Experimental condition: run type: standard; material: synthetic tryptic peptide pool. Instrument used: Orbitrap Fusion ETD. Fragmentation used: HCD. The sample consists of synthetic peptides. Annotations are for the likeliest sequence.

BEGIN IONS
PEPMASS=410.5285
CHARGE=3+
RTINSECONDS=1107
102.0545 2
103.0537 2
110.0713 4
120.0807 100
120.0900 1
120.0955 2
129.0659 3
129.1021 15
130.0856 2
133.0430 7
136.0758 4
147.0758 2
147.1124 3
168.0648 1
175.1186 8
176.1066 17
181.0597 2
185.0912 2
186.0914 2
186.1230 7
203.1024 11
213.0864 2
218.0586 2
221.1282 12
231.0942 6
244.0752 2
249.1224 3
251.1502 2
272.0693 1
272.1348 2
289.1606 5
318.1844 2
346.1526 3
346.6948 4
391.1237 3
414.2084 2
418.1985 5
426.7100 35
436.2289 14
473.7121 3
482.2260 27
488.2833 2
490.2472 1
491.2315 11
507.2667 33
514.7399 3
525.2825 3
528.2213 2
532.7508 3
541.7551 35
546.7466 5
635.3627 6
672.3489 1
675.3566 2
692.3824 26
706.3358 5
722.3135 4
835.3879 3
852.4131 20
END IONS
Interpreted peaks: 102.0545 -> E immonium | 120.0807 -> F immonium | 133.0430 -> C(cam) immonium | 175.1186 -> y1 | 186.1230 -> int. GK | 203.1024 -> int. TE-CO | 213.0864 -> int. TE-H2O | 218.0586 -> int. C(cam)G | 221.1282 -> a2 | 231.0942 -> int. TE | 249.1224 -> b2 | 272.1348 -> y2-NH3 | 289.1606 -> y2 | 318.1844 -> y5^2 | 346.1526 -> int. C(cam)GK | 346.6948 -> y6^2 | 391.1237 -> int. TEC(cam) | 418.1985 -> y7-NH3^2 | 426.7100 -> y7^2 | 436.2289 -> y3 | 482.2260 -> y8-H2O^2 | 491.2315 -> y8^2 | 507.2667 -> y4 | 532.7508 -> y9-H2O^2 | 541.7551 -> y9^2 | 635.3627 -> y5 | 675.3566 -> y6-NH3 | 692.3824 -> y6 | 835.3879 -> y7-NH3 | 852.4131 -> y7
Suggested sequence: FTEC(cam)GKAFNR 99%
Modified residues: carbamidomethylation on C4 | Elemental formula: C53H80N16O16S | Error: -1.8 ppm | Share of listed intensity explained: 80% | Backbone bonds with an ion: 9 of 9 | Measured neutral mass: 1228.564 Da